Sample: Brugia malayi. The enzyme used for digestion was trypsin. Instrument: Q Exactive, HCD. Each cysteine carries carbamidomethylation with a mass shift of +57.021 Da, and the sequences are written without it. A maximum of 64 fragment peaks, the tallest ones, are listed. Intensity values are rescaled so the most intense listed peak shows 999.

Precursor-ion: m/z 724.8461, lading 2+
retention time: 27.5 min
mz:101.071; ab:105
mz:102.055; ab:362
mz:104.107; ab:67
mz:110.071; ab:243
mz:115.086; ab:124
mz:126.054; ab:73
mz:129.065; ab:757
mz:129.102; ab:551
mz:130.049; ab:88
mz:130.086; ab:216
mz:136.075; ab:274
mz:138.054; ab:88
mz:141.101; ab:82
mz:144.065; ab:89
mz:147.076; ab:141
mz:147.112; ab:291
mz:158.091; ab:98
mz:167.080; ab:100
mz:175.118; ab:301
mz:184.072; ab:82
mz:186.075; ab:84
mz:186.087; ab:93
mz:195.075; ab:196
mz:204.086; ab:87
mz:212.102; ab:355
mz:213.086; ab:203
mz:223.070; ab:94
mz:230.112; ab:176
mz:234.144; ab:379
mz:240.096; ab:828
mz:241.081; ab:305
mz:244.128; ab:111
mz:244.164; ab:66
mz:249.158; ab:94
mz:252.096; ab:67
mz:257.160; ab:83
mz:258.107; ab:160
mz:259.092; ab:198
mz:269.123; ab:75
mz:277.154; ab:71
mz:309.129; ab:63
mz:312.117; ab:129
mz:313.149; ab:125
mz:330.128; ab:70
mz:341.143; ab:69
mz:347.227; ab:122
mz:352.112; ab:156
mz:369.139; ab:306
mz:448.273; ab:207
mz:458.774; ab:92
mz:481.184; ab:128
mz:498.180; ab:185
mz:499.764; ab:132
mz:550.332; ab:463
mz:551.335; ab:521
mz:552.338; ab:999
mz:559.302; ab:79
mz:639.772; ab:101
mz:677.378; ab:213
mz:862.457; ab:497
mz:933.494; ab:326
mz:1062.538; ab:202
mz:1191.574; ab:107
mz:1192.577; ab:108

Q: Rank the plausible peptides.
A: EQEEAGQTQTLSK
Conf.: 99%

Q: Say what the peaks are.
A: 147.11 -> y1+; 234.14 -> y2+; 347.23 -> y3+; 448.27 -> y4+; 677.38 -> y6+; 862.46 -> y8+; 933.49 -> y9+; 1062.54 -> y10+; 1191.57 -> y11+; 258.11 -> b2+; 129.10 -> y1-H2O+; 130.09 -> y1-NH3+; 559.30 -> y5-NH3+; 240.10 -> b2-H2O+; 241.08 -> b2-NH3+; 369.14 -> b3-H2O+; 498.18 -> b4-H2O+; 102.06 -> a1+; 230.11 -> a2+; 312.12 -> internal EEA-H2O; 330.13 -> internal EEA; 101.07 -> imm. Q; 1192.58 -> y11+ M+1

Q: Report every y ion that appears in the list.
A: y1, y2, y3, y4, y6, y8, y9, y10 and y11.

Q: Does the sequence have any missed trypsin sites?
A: It has none.